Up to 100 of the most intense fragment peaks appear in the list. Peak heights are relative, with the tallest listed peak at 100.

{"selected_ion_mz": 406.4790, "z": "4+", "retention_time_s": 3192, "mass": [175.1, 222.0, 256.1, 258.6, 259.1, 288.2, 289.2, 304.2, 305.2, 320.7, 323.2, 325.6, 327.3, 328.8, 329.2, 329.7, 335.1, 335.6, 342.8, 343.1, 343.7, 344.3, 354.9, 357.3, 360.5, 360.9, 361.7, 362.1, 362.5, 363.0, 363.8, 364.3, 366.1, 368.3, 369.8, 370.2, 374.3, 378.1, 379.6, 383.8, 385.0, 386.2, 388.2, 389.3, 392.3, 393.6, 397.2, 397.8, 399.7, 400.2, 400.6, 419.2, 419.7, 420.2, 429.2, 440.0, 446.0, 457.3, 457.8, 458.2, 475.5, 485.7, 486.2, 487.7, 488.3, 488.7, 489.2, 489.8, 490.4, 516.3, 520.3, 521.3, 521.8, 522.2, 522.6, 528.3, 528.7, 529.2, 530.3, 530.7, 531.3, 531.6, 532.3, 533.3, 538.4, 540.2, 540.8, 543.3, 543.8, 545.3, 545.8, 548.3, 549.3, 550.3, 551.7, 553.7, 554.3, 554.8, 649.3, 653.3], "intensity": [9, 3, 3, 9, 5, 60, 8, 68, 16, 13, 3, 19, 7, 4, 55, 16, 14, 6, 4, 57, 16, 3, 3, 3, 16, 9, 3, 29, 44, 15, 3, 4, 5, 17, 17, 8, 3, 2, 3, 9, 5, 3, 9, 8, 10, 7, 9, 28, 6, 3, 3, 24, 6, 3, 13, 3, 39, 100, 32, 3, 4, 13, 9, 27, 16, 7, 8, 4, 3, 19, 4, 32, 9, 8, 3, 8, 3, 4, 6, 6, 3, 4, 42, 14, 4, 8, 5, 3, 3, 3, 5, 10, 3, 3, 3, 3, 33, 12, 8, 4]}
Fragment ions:
| m/z | ion |
|---|---|
| 175.1 | y1 |
| 288.2 | y2 |
| 383.8 | y6^2 |
| 392.3 | b1 |
| 419.2 | y7^2 |
| 429.2 | b5^2 |
| 446.0 | b9^3 |
| 485.7 | b6^2 |
| 487.7 | y8^2 |
| 516.3 | y4 |
| 521.3 | b2 |
| 554.3 | b7^2 |
| 649.3 | b3 |
| 653.3 | y5 |
What it could be:
  (tmtpro)-SEQHAIHLDLR (prob. 0.99)
Formula: C64[13C]7H116N20[15N]2O21 | Precursor error: +0.5 ppm | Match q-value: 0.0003 | Source protein: Protein acetyltransferase (KY5_7217, A0A291QLA6) | Protein positions: 729-739 | Protein's organism: Streptomyces formicae | Neutral mass: 1621.887 Da | Order taken from the database: L8-D9

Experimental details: In terms of species, the sample is from Streptomyces formicae. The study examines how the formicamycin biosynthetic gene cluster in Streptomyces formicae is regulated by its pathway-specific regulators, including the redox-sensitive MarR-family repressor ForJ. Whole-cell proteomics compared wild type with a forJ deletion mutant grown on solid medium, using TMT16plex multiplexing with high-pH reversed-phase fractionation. Sample conditions: material: whole-cell biomass; medium: SFM agar; time: 5 days growth. Proteolysis was carried out with trypsin. Run on Orbitrap Eclipse, fragmented with CID. Low-resolution MS/MS; allow 0.5 m/z on fragment masses.